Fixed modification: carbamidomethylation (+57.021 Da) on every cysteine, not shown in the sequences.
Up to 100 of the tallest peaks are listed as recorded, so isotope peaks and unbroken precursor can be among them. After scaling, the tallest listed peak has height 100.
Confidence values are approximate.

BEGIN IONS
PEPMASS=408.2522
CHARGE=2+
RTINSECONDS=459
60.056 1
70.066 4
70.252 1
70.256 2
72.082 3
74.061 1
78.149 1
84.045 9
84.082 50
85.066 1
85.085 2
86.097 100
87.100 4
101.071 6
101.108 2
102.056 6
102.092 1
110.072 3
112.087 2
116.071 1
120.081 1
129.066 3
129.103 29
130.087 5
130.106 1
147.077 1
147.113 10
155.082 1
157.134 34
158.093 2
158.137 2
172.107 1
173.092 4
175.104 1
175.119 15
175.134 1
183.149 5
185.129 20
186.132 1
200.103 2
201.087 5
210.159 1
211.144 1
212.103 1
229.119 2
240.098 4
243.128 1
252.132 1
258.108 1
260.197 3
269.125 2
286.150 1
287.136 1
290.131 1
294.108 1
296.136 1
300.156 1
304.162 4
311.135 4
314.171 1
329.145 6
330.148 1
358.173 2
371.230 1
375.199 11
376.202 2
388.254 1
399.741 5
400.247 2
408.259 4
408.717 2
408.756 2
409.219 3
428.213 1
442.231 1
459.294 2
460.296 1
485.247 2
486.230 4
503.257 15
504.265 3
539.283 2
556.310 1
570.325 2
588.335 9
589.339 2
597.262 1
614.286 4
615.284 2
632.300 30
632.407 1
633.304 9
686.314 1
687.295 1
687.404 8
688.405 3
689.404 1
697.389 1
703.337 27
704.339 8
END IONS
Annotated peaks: 147.113 y1 +K, 260.197 y2 +I, 388.254 y3 +Q, 459.294 y4 +A, 588.335 y5 +E, 687.404 y6 +V, 556.310 b5, 129.103 y1-H2O, 130.087 y1-NH3, 371.230 y3-NH3, 570.325 y5-H2O, 210.159 b2-H2O, 211.144 b2-NH3, 539.283 b5-NH3, 101.108 a1, 399.741 p-NH3++, 300.156 internal VEA, 311.135 internal EAQ-H2O, 329.145 internal EAQ, 428.213 internal VEAQ, 442.231 internal EAQI, 72.082 V immonium, 84.045 E-H2O immonium, 84.082 K-NH3 immonium, 86.097 L/I immonium, 101.071 Q immonium, 102.056 E immonium, 85.085 K-NH3 immonium 13C, 87.100 L/I immonium 13C, 130.106 y1-H2O 13C, 330.148 internal EAQ 13C, 460.296 y4 13C, 589.339 y5 13C, 688.405 y6 13C, 689.404 y6 13C2
Sequences that fit:
1) KVEAQIK, 0.99
Precursor mass error: -1.7 ppm; Explained intensity: 51%; Residues the ladder does not order: none

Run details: Protease used: trypsin. How were the ions fragmented? By HCD.